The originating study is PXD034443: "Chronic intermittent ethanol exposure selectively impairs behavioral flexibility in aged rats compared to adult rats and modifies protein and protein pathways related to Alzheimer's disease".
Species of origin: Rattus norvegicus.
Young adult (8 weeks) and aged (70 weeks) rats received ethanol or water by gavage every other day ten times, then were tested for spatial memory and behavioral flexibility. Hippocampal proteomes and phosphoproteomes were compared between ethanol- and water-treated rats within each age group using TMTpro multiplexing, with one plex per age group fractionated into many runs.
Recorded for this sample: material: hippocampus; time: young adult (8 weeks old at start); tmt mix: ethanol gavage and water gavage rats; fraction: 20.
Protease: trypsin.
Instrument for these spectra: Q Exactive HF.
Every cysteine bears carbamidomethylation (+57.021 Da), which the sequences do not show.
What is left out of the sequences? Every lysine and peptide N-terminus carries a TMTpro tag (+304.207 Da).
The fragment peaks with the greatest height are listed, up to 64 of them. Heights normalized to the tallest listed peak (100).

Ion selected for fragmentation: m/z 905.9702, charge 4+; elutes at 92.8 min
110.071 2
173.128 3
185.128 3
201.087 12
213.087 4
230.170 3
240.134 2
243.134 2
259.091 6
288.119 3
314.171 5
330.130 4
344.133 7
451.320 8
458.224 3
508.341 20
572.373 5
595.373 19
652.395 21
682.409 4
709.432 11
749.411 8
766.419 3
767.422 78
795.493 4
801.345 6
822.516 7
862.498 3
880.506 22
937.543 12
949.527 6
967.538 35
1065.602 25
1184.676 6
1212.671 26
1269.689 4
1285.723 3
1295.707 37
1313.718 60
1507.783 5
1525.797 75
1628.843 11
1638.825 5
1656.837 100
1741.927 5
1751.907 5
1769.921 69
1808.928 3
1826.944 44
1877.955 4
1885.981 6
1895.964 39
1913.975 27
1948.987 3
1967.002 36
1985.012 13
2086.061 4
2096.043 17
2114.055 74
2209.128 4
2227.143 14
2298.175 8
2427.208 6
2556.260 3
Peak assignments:
451.320	y1 +K
508.341	y2 +G
595.373	y3 +S
652.395	y4 +G
572.373	b3 +PVA
709.432	b4 +H
822.516	b5 +I
937.543	b6 +D
1065.602	b7 +Q
1212.671	b8 +F
1313.718	b9 +T
1525.797	b11 +PD
1656.837	b12 +M
1769.921	b13 +L
1826.944	b14 +G
1913.975	b15 +S
1985.012	b16 +A
2114.055	b17 +E
2227.143	b18 +L
2298.175	b19 +A
2427.208	b20 +E
2556.260	b21 +E
749.411	y5-NH3
862.498	y6-NH3
949.527	y7-NH3
1295.707	b9-H2O
1507.783	b11-H2O
1638.825	b12-H2O
1751.907	b13-H2O
1808.928	b14-H2O
1895.964	b15-H2O
1967.002	b16-H2O
2096.043	b17-H2O
2209.128	b18-H2O
1184.676	a8
1285.723	a9
1628.843	a12
1741.927	a13
1885.981	a15
2086.061	a17
185.128	int LA
201.087	int AE
213.087	int PD
243.134	int EL
259.091	int EE
288.119	int SAE
314.171	int AEL
330.130	int AEE
110.071	imm H
Top hit: PVAHIDQFTPDMLGSAELAEEVSLNGSGK
Estimated confidence: high, 95%
Close rivals: VPAHIDQFTPDMLGSAELAEEVSLNGSGK (very low, 5%)
The peaks leave doubt about the order of one residue pair.
Modifications: only the fixed ones
Molecular formula: C146[13C]14H256N36[15N]4O52S
Theoretical neutral mass: 3619.8689 Da
Precursor error: -4.8 ppm
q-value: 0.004
Taxon: Rattus norvegicus
Order not fixed by the main ion series: P1-A3, P10-D11, V22-N25